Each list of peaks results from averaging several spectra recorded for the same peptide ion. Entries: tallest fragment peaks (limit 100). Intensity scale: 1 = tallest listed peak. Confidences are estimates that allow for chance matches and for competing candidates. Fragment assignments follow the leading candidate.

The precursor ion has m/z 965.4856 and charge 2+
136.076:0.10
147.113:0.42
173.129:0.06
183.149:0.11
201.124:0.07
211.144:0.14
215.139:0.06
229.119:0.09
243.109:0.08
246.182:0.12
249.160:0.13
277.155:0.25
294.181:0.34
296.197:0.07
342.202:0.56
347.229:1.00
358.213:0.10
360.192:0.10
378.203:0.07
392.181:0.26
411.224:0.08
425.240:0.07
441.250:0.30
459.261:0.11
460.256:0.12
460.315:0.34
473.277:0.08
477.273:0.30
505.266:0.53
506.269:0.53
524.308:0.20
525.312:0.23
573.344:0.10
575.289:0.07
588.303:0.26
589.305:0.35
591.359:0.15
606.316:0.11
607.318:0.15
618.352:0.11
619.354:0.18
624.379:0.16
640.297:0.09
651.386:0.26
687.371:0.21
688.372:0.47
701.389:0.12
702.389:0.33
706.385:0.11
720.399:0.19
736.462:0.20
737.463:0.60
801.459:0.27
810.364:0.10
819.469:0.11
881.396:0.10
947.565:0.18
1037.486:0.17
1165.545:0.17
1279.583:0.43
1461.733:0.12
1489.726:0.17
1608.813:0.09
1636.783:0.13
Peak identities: 1279.58 is b12, 147.11 is y1, 294.18 is y2, 441.25 is y3, 651.39 is y5, 277.16 is y2-NH3, 1165.55 is b11, 1489.73 is b14, 1037.49 is b10, 1636.78 is b15, 1461.73 is a14, 810.36 is b7, 358.21 is internal-PLF, 136.08 is immonium Y, 881.40 is b8, 1608.81 is a15, 640.30 is b12^2
Sequence: RSMNTGYAGVQNPLFFK (confident)
Formula: C87H132N24O24S | Theoretical neutral mass: 1928.9567 Da | Bonds covered: 8 of 16 | From protein: NAD(P) transhydrogenase subunit beta (pntB, P0AB67) | Location: 425-441 | Organism: Escherichia coli | Stretches of unproven order: R1-Y7, G9-V10, P13-L14

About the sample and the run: This sample is of Escherichia coli origin. Fragment ions were generated by HCD.